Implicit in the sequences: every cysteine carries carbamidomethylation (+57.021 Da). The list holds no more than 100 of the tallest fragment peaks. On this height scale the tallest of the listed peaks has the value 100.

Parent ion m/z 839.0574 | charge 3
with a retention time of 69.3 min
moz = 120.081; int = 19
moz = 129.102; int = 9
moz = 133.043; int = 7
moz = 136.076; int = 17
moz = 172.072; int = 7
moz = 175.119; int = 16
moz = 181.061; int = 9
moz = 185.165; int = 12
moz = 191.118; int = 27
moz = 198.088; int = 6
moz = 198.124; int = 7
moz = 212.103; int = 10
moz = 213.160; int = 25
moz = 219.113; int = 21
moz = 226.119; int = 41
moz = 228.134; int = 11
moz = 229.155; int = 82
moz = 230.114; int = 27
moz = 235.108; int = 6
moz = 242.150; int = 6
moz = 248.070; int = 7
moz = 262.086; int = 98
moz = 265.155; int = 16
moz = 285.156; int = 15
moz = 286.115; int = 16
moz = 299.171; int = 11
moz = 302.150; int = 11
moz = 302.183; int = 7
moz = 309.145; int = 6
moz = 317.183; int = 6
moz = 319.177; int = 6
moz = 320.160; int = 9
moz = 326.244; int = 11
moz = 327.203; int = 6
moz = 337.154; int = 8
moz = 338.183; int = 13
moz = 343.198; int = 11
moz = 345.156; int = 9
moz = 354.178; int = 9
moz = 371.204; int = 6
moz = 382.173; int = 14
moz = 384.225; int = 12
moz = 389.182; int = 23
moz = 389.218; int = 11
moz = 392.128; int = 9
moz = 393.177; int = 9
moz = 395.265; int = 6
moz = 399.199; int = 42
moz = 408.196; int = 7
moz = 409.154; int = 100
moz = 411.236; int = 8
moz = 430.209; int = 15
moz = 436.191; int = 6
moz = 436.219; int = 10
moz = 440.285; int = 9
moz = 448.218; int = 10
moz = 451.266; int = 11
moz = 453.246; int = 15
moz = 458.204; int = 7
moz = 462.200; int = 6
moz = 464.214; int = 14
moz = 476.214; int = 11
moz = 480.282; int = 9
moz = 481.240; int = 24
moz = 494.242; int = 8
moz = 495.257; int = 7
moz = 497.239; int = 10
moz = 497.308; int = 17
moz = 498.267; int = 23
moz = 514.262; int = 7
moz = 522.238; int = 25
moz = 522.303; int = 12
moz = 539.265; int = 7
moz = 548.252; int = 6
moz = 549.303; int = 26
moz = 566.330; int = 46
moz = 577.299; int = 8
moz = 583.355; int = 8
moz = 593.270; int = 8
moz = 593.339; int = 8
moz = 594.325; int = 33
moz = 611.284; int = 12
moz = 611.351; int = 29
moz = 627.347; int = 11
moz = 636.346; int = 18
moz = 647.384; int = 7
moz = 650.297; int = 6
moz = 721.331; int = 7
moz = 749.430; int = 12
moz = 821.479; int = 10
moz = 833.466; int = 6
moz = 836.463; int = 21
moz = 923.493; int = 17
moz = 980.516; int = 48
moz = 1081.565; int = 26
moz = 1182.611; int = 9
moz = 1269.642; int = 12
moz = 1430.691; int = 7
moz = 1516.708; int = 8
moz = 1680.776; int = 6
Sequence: AFTQYPQYSCSTTGSSLNAIYR
How sure: very strong, 99%
Modifications: only the fixed ones | Formula: C110H163N29O37S | Monoisotopic mass: 2514.1485 Da | Error: +0.7 ppm | Matched intensity: 29% | Backbone bonds with an ion: 17 of 21 | Protein's organism: Homo sapiens | Residues the ladder does not order: A1-F2, P6-Y8, S9-C10
Ions assigned: 120.081 [immonium F] | 133.043 [immonium C(cam)] | 136.076 [immonium Y] | 175.119 [y1] | 191.118 [a2] | 219.113 [b2] | 299.171 [int LNA] | 302.150 [b3-H2O] | 320.160 [b3] | 338.183 [y2] | 389.182 [int QYP] | 393.177 [int TQY] | 430.209 [b4-H2O] | 448.218 [b4] | 451.266 [y3] | 453.246 [y8-H2O 2+] | 476.214 [int PQYS] | 522.303 [y4] | 593.270 [b5-H2O] | 611.284 [b5] | 636.346 [y5] | 749.430 [y6] | 836.463 [y7] | 923.493 [y8] | 980.516 [y9] | 1081.565 [y10] | 1182.611 [y11] | 1269.642 [y12] | 1516.708 [y14]

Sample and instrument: Sample species: Homo sapiens. Conditions of this sample: clinical group: histologically normal; time: fetal; material: liver; extract: basic reversed-phase peptide fractionation; method: basic reversed-phase fractionation, LTQ Orbitrap Elite; fraction: 22. Spectra were acquired by HCD fragmentation.